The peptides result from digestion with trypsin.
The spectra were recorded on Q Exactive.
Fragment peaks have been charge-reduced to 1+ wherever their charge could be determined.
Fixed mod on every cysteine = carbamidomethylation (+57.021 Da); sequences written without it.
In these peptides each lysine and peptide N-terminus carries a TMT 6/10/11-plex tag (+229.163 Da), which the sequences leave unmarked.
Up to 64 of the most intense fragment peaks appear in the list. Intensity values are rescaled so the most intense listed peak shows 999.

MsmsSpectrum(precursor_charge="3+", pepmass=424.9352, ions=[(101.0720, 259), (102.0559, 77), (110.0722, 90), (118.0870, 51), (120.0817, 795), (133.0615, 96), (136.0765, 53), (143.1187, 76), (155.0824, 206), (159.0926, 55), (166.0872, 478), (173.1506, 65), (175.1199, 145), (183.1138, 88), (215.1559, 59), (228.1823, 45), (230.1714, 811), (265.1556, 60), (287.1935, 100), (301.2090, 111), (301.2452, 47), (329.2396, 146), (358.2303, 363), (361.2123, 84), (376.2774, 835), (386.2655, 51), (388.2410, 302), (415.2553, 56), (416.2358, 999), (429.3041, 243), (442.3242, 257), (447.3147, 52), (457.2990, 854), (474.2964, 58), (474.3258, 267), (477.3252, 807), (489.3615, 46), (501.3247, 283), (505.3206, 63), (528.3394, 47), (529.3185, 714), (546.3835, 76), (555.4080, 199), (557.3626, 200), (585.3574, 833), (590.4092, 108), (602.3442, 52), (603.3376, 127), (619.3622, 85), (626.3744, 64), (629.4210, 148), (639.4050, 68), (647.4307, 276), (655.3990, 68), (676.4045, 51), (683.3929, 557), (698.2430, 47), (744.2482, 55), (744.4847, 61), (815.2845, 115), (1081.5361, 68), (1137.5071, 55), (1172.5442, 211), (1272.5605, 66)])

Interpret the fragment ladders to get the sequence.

The precursor is at m/z 424.9352, its charge is 3+, and its neutral mass is 1271.784 Da.

y-ion series, C-terminus onward, starting at 19.018 (water plus a proton):
y1 376.2774: +357.2596 = K(+229.16)
y2 477.3252: +101.0478 = T
y3 590.4092: +113.0840 = L/I
y4 647.4307: +57.0215 = G
y5 744.4847: +97.0540 = P
Gap from the last y ion to MH+: 528.31 = a gap, perhaps L/I + W, after taking off the terminal +229.16

b series, read from the N-terminus, starting from a proton (1.007):
b1 287.1935: +286.1862 = G with the terminal +229.16
b2 416.2358: +129.0423 = E
b3 529.3185: +113.0827 = L/I
b4 626.3744: +97.0559 = P
b5 683.3929: +57.0185 = G
Beyond the last b ion, up to the whole peptide (MH+, less water): 571.39 = residues left unassigned

Peptide matched to the spectrum: GEIPGLTK, computed mass 1271.785 Da. The steps do not tell L from I, so the letters chosen there are not shown by the ladders.

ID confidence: 99%
Annotated peaks: 102.06 (E immonium); 230.17 (tag ion); 287.19 (b1); 376.28 (y1); 388.24 (a2); 416.24 (b2); 477.33 (y2); 501.32 (a3); 529.32 (b3); 590.41 (y3); 626.37 (b4); 629.42 (y4-H2O); 647.43 (y4); 655.40 (a5); 683.39 (b5); 744.48 (y5)